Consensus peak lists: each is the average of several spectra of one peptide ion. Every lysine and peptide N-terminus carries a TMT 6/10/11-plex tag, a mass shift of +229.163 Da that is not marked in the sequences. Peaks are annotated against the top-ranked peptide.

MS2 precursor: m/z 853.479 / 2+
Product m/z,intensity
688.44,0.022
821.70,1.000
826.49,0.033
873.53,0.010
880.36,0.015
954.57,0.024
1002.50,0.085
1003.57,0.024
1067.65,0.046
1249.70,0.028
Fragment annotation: 826.49: y8; 954.57: y9; 1067.65: y10; 880.36: b5
Interpretation: YM(ox)VIQGEPGVVIR
Confidence: 90%
Next best: none
Elemental formula: C74[13C]4H129N18[15N]O21S | Explained intensity: 9% | Backbone bonds with an ion: 3 of 12

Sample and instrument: The origin of the sample is Zea mays. Fragmentation technique: CID. The fragment scans are low resolution (about ±0.5 m/z).